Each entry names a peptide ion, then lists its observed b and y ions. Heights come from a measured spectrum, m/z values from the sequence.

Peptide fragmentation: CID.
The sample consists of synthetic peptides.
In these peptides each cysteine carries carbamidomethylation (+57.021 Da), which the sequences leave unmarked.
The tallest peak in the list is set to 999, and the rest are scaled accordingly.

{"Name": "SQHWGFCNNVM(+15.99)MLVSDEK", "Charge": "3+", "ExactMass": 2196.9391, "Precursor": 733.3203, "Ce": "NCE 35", "peaks": {"270.122": [4, "b4^2"], "276.155": [109, "y2"], "289.145": [7, "y5^2"], "345.687": [11, "y6^2"], "353.157": [39, "b3"], "372.167": [37, "b6^2"], "391.182": [94, "y3"], "411.207": [35, "y7^2"], "452.182": [53, "b7^2"], "478.214": [537, "y4"], "484.725": [141, "y8^2"], "509.203": [27, "b8^2"], "534.259": [135, "y9^2"], "539.236": [55, "b4"], "566.225": [148, "b9^2"], "577.283": [461, "y5"], "591.281": [82, "y10^2"], "596.258": [68, "b5"], "615.759": [622, "b10^2"], "648.302": [59, "y11^2"], "689.277": [249, "b11^2"], "690.367": [398, "y6"], "728.317": [4, "y12^2"], "743.326": [100, "b6"], "754.797": [65, "b12^2"], "801.852": [38, "y13^2"], "811.339": [250, "b13^2"], "821.407": [502, "y7"], "830.362": [67, "y14^2"], "860.873": [357, "b14^2"], "903.357": [77, "b7"], "904.389": [184, "b15^2"], "923.402": [134, "y15^2"], "961.903": [162, "b16^2"], "968.443": [999, "y8"], "991.932": [84, "y16^2"], "1017.400": [95, "b8"], "1026.424": [79, "b17^2"], "1055.961": [11, "y17^2"], "1067.511": [168, "y9"], "1131.443": [66, "b9"], "1181.554": [63, "y10"], "1230.511": [52, "b10"], "1295.597": [16, "y11"], "1377.546": [2, "b11"]}}

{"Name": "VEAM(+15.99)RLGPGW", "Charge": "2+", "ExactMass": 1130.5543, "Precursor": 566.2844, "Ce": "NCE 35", "peaks": {"205.097": [117, "y1"], "229.118": [353, "b2"], "262.119": [96, "y2"], "300.155": [86, "b3"], "302.150": [6, "b5^2"], "343.193": [1, "y6^2"], "359.171": [824, "y3"], "387.202": [10, "b7^2"], "416.193": [692, "y4"], "435.729": [45, "b8^2"], "447.191": [70, "b4"], "452.229": [812, "y8^2"], "464.239": [215, "b9^2"], "516.750": [133, "y9^2"], "529.277": [195, "y5"], "603.292": [224, "b5"], "685.378": [268, "y6"], "716.376": [761, "b6"], "773.397": [925, "b7"], "832.413": [204, "y7"], "870.450": [69, "b8"], "903.451": [999, "y8"], "927.472": [174, "b9"], "1032.493": [50, "y9"]}}

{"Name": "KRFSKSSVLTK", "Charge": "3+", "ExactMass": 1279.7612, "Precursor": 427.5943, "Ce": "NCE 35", "peaks": {"124.584": [1, "y2^2"], "143.105": [8, "b2^2"], "147.113": [216, "y1"], "181.126": [29, "y3^2"], "248.160": [225, "y2"], "260.156": [19, "b4^2"], "274.176": [37, "y5^2"], "285.203": [39, "b2"], "317.692": [82, "y6^2"], "324.203": [977, "b5^2"], "361.245": [300, "y3"], "367.719": [164, "b6^2"], "381.740": [86, "y7^2"], "411.235": [206, "b7^2"], "425.256": [3, "y8^2"], "432.272": [38, "b3"], "460.313": [475, "y4"], "460.769": [475, "b8^2"], "517.311": [638, "b9^2"], "519.304": [285, "b4"], "547.345": [627, "y5"], "567.835": [705, "b10^2"], "576.840": [452, "y10^2"], "634.377": [999, "y6"], "647.399": [193, "b5"], "734.431": [23, "b6"], "762.472": [14, "y7"], "821.463": [7, "b7"], "849.504": [5, "y8"], "920.531": [28, "b8"], "996.572": [2, "y9"], "1033.615": [1, "b9"]}}

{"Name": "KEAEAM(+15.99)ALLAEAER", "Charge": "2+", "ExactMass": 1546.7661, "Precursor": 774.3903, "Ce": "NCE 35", "peaks": {"258.145": [109, "b2"], "304.162": [64, "y2"], "329.182": [104, "b3"], "374.171": [3, "b7^2"], "375.199": [404, "y3"], "401.227": [42, "y7^2"], "430.713": [17, "b8^2"], "458.225": [152, "b4"], "487.255": [33, "b9^2"], "504.241": [343, "y4"], "510.263": [18, "y9^2"], "529.262": [194, "b5"], "545.782": [22, "y10^2"], "575.278": [953, "y5"], "587.295": [16, "b11^2"], "610.303": [17, "y11^2"], "622.813": [33, "b12^2"], "645.822": [50, "y12^2"], "676.297": [121, "b6"], "687.334": [34, "b13^2"], "688.362": [999, "y6"], "710.343": [351, "y13^2"], "747.334": [207, "b7"], "801.446": [681, "y7"], "860.418": [251, "b8"], "872.484": [879, "y8"], "973.502": [374, "b9"], "1019.519": [578, "y9"], "1044.539": [220, "b10"], "1090.556": [639, "y10"], "1173.582": [219, "b11"], "1219.599": [240, "y11"], "1244.619": [76, "b12"], "1290.636": [527, "y12"], "1373.662": [150, "b13"], "1419.678": [348, "y13"]}}

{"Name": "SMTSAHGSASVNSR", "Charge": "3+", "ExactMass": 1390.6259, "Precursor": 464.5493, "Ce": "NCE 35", "peaks": {"175.119": [7, "y1"], "188.601": [2, "y3^2"], "219.080": [72, "b2"], "238.135": [5, "y4^2"], "262.151": [4, "y2"], "281.651": [15, "y5^2"], "308.131": [3, "b6^2"], "317.169": [8, "y6^2"], "320.127": [20, "b3"], "360.685": [4, "y7^2"], "376.194": [67, "y3"], "380.158": [27, "b8^2"], "389.196": [12, "y8^2"], "415.677": [20, "b9^2"], "457.726": [12, "y9^2"], "475.262": [29, "y4"], "478.197": [1, "b5"], "493.244": [24, "y10^2"], "508.727": [15, "b11^2"], "536.760": [103, "y11^2"], "562.294": [41, "y5"], "565.748": [2, "b12^2"], "587.284": [999, "y12^2"], "609.264": [1, "b13^2"], "615.255": [2, "b6"], "633.331": [16, "y6"], "652.804": [5, "y13^2"], "672.277": [1, "b7"], "720.363": [4, "y7"], "759.309": [3, "b8"], "777.385": [9, "y8"], "830.346": [9, "b9"], "914.444": [1, "y9"], "917.378": [3, "b10"], "1016.447": [1, "b11"]}}